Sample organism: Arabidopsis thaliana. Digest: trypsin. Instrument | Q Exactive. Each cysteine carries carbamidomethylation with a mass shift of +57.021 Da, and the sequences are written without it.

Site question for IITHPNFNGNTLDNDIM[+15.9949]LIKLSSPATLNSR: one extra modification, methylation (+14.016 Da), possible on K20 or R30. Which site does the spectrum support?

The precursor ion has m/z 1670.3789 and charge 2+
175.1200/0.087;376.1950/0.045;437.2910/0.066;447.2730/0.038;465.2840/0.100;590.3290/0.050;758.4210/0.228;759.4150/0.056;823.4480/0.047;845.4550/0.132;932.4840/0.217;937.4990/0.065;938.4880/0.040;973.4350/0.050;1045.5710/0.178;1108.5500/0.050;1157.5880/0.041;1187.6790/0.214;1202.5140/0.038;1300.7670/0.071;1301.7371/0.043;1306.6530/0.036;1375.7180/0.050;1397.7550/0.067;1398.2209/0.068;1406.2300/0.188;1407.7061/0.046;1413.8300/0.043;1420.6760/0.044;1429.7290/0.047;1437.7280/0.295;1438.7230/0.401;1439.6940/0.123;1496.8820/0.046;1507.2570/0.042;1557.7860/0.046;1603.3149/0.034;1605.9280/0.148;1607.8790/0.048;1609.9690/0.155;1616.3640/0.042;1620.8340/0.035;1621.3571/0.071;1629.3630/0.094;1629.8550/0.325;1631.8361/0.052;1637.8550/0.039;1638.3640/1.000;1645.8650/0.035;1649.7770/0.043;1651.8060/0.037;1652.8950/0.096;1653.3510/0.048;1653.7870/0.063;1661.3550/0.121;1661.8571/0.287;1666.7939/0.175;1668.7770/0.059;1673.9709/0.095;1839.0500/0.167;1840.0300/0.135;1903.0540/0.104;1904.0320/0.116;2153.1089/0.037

Localized to K20: IITHPNFNGNTLDNDIM[+15.9949]LIK[+14.0157]LSSPATLNSR. When tested against y_7 at 758.4210, y_9 at 932.4840 and y_10 at 1045.5710, the placement at K20 holds and the placement at R30 does not.

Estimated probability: 0.90
Labelled peaks: 175.1200 [y_1] | 376.1950 [y_3] | 437.2910 [a_4] | 447.2730 [b_4-18] | 465.2840 [b_4] | 590.3290 [y_5] | 758.4210 [y_7] | 823.4480 [b_7] | 845.4550 [y_8] | 932.4840 [y_9] | 937.4990 [b_8] | 1045.5710 [y_10] | 1108.5500 [b_10] | 1187.6790 [y_11] | 1300.7670 [y_12] | 1375.7180 [b_25^2] | 1429.7290 [y_26-17^2] | 1437.7280 [b_13] | 1438.7230 [b_13 13C] | 1496.8820 [y_14-64] | 1609.9690 [y_15-64] | 1649.7770 [b_15-17] | 1661.8571 [prec-17^2] | 1666.7939 [b_15] | 1673.9709 [y_15] | 1839.0500 [y_17-64] | 1903.0540 [y_17]